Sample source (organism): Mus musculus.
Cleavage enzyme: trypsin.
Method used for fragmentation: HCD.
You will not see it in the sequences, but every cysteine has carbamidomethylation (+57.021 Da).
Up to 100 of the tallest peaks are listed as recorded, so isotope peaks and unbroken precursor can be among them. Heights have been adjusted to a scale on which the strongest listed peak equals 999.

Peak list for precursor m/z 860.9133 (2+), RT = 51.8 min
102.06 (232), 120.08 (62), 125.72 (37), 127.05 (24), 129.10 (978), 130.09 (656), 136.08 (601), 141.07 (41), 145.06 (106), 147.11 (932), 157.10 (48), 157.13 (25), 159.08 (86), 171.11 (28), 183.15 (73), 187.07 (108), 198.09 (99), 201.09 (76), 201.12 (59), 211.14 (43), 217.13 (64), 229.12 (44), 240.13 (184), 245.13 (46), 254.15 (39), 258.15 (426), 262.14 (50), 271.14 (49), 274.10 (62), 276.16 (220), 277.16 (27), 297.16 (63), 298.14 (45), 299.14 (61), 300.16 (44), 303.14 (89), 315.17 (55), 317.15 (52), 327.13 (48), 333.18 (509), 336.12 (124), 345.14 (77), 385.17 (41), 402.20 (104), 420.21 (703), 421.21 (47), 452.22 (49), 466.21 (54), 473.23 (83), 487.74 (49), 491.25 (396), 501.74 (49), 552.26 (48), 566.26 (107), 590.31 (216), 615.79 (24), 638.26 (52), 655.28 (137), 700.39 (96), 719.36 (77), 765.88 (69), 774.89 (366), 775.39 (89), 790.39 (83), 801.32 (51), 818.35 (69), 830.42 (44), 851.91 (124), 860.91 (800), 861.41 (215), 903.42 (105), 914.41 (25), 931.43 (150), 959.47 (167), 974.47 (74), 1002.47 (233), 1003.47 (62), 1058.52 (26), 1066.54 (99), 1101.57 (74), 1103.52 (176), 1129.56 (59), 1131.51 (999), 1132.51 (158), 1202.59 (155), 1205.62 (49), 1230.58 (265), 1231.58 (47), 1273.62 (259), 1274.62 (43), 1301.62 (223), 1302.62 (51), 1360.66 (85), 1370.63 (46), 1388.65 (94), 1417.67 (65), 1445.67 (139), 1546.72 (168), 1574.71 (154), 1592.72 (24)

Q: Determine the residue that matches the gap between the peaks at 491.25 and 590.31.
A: Delta = 99.06; match: valine (V) (residue mass 99.07).

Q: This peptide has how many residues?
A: Number of residues: 15.

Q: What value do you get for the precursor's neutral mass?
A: It is 1719.812 Da, since (m/z − 1.00728) × 2 gives that value.

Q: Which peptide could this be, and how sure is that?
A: GDYYRYLAEVASGEK
Posterior probability: 0.99

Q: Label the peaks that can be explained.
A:
1131.51  b9
129.10  y1-H2O
147.11  y1
860.91  parent 2+
420.21  y4
130.09  y1-NH3
136.08  immonium Y
333.18  y3
258.15  y2-H2O
491.25  y5
774.89  y13 2+
1230.58  b10
1273.62  a11
1002.47  b8
102.06  immonium E
1301.62  b11
276.16  y2
590.31  y6
861.41  parent 2+ M+1
1103.52  a9
1546.72  a14
1132.51  b9 M+1
1202.59  a10
1574.71  b14
931.43  b7
1445.67  b13
655.28  b5
851.91  parent-H2O 2+
336.12  b3
187.07  internal-GE
566.26  b9 2+
145.06  a2
402.20  y4-H2O
1066.54  y10
1388.65  b12
775.39  y13 2+ M+1
159.08  internal-AS
1360.66  a12
473.23  y5-H2O
790.39  y8
719.36  y7
345.14  internal-ASGE
201.09  internal-AE
974.47  a8
765.88  y13-H2O 2+
818.35  b6
1417.67  a13
1003.47  b8 M+1
274.10  internal-SGE
299.14  internal-YY-CO
201.12  internal-EV-CO
315.17  y3-H2O
638.26  b5-NH3
1302.62  b11 M+1
801.32  b6-NH3
501.74  b8 2+
1205.62  y11-NH3
327.13  internal-YY
1231.58  b10 M+1
421.21  y4 M+1
1370.63  b12-H2O
300.16  internal-AEV
229.12  internal-EV
1274.62  a11 M+1
141.07  internal-AS-H2O
171.11  internal-VA
277.16  internal-YL
914.41  b7-NH3
615.79  b10 2+

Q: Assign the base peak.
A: m/z 1131.51 is due to b9, that is, the first 9 residues (GDYYRYLAE), charge 1+.

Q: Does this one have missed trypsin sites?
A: After R5; 1 in total.

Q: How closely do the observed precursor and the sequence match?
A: Theoretical m/z = 860.9125, thus error = +0.9 ppm.